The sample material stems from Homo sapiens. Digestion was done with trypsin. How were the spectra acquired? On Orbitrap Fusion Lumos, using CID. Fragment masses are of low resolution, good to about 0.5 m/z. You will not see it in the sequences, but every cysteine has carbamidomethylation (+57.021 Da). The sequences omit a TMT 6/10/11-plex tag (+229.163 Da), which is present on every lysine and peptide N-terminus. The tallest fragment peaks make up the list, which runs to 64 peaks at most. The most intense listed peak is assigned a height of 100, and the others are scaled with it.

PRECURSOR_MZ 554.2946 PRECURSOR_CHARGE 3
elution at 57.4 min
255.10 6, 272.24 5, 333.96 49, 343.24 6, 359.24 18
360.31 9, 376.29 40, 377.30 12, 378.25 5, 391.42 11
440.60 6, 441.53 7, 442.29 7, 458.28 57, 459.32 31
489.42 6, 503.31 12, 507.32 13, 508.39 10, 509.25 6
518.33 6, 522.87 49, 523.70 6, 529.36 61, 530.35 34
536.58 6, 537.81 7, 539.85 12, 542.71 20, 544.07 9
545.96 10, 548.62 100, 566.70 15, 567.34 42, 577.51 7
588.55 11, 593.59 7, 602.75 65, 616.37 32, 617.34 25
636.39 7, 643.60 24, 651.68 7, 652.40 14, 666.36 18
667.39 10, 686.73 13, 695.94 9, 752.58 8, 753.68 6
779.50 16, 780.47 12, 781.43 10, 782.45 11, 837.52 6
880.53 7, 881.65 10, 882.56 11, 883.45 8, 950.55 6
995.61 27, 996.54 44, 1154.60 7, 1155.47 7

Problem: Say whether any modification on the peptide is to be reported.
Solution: None to report.

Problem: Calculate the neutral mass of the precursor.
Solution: The m/z less the proton mass (1.00728), all multiplied by 3, is 1659.862 Da.

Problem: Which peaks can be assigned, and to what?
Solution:
y2: 272.24
y6^2: 333.96
b1: 343.24
y3: 359.24
y7^2: 391.42
y4: 458.28
b6-H2O^2: 489.42
b2: 503.31
y5: 529.36
parent-H2O^3: 548.62
b7^2: 566.70
b8^2: 602.75
b3: 616.37
y6: 666.36
b4: 779.50
b5: 880.53
y8: 882.56
b6: 995.61

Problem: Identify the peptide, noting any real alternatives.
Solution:
- LCIYTDHAVSPR, almost certain

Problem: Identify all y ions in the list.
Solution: y2, y3, y4, y5, y6, y7 and y8.

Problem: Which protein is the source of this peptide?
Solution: G1/S-specific cyclin-D3 (CCND3, P30281), residues 124 to 135.